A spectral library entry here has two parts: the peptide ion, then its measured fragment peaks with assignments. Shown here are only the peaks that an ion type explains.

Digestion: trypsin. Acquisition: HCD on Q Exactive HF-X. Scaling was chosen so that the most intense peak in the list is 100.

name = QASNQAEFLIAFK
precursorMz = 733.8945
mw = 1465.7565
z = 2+
|| peak_mz || intensity || ion ||
|| 101.073 || 24 || a_1 ||
|| 120.083 || 60 || imm F ||
|| 129.104 || 57 || y_1-H2O ||
|| 130.088 || 27 || y_1-NH3 ||
|| 147.115 || 72 || y_1 ||
|| 172.110 || 54 || a_2 ||
|| 182.095 || 24 || b_2-H2O ||
|| 200.106 || 52 || b_2 ||
|| 277.122 || 30 || internal-EF ||
|| 294.185 || 63 || y_2 ||
|| 365.223 || 100 || y_3 ||
|| 384.156 || 24 || b_4-NH3 ||
|| 478.309 || 42 || y_4 ||
|| 512.215 || 44 || b_5-NH3 ||
|| 583.254 || 23 || b_6-NH3 ||
|| 591.395 || 22 || y_5 ||
|| 724.890 || 100 || precursor-H2O++ ||
|| 738.465 || 33 || y_6 ||
|| 867.512 || 45 || y_7 ||
|| 938.547 || 63 || y_8 ||
|| 971.472 || 24 || b_9-H2O ||
|| 1267.686 || 34 || y_11 ||
$$$$
Posterior probability: 99%

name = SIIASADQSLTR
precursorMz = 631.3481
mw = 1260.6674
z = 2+
|| peak_mz || intensity || ion ||
|| 157.136 || 15 || internal-IA-CO ||
|| 173.131 || 98 || a_2 ||
|| 175.122 || 18 || y_1 ||
|| 185.131 || 18 || internal-IA ||
|| 201.126 || 100 || b_2 ||
|| 276.171 || 7 || y_2 ||
|| 314.211 || 37 || b_3 ||
|| 385.252 || 7 || b_4 ||
|| 476.290 || 9 || y_4 ||
|| 604.350 || 25 || y_5 ||
|| 719.377 || 23 || y_6 ||
|| 790.418 || 29 || y_7 ||
|| 877.448 || 80 || y_8 ||
|| 948.486 || 81 || y_9 ||
|| 1061.572 || 38 || y_10 ||
$$$$
Posterior probability: 99%

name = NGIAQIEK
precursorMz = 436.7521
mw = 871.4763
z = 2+
|| peak_mz || intensity || ion ||
|| 101.073 || 13 || imm Q ||
|| 129.104 || 45 || y_1-H2O ||
|| 130.088 || 22 || y_1-NH3 ||
|| 144.079 || 15 || a_2 ||
|| 147.115 || 41 || y_1 ||
|| 172.074 || 50 || b_2 ||
|| 258.147 || 14 || y_2-H2O ||
|| 276.159 || 19 || y_2 ||
|| 285.160 || 21 || b_3 ||
|| 389.245 || 26 || y_3 ||
|| 588.343 || 100 || y_5 ||
$$$$
Posterior probability: 99%

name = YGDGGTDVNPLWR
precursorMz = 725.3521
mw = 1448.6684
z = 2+
|| peak_mz || intensity || ion ||
|| 136.078 || 100 || imm Y ||
|| 175.121 || 25 || y_1 ||
|| 193.100 || 11 || a_2 ||
|| 221.095 || 24 || b_2 ||
|| 230.080 || 5 || internal-GDG ||
|| 287.103 || 4 || internal-GDGG ||
|| 331.129 || 5 || internal-DGGT ||
|| 336.123 || 22 || b_3 ||
|| 361.202 || 21 || y_2 ||
|| 393.146 || 5 || b_4 ||
|| 430.199 || 4 || internal-TDVN ||
|| 474.288 || 6 || y_3 ||
|| 533.206 || 6 || b_6-H2O ||
|| 571.343 || 77 || y_4 ||
|| 606.303 || 4 || y_11-H2O++ ||
|| 648.234 || 6 || b_7-H2O ||
|| 666.244 || 6 || b_7 ||
|| 685.387 || 57 || y_5 ||
|| 716.349 || 10 || precursor-H2O++ ||
|| 747.305 || 3 || b_8-H2O ||
|| 765.319 || 3 || b_8 ||
|| 784.456 || 32 || y_6 ||
|| 899.484 || 38 || y_7 ||
|| 1000.534 || 25 || y_8 ||
|| 1057.556 || 22 || y_9 ||
|| 1114.577 || 29 || y_10 ||
|| 1229.608 || 16 || y_11 ||
|| 1268.618 || 4 || y_12-H2O ||
|| 1286.630 || 18 || y_12 ||
$$$$
Posterior probability: 99%